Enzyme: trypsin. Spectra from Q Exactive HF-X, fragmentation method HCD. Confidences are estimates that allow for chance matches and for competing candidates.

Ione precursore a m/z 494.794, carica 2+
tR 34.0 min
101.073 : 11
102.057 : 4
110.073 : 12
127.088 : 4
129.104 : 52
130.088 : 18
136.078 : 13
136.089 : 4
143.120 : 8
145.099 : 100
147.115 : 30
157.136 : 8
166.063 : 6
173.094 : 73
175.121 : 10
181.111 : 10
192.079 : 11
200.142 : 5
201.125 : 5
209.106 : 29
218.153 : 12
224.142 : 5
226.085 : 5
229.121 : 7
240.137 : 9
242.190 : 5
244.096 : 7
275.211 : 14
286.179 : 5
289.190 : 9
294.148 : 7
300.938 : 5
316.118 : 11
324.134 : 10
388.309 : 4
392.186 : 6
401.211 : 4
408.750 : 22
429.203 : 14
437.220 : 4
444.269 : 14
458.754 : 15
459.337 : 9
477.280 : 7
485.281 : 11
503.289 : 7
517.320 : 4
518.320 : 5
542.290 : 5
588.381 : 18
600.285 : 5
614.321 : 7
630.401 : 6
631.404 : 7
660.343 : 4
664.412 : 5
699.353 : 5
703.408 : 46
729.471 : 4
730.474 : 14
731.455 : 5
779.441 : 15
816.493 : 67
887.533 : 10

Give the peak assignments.
ion	m/z
imm. E	102.06
y1-H2O	129.10
y1-NH3	130.09
a2	145.10
y1	147.12
b2	173.09
LD-CO internal	201.13
LD internal	229.12
LK internal	242.19
y2	275.21
b3	286.18
DEA internal	316.12
b4	401.21
y7 2+	408.75
ALDE internal	429.20
y8 2+	444.27
y4	459.34
y5	588.38
y6	703.41
y7	816.49
y8	887.53

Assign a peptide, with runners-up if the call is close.
TALDEALKK
How sure: very strong

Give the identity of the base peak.
Peak at m/z 145.099, assigned a2: the first 2 residues (TA), charge 1+, minus CO.

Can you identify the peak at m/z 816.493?
m/z 816.493 is identified as y7, representing the last 7 residues (LDEALKK), charge 1+.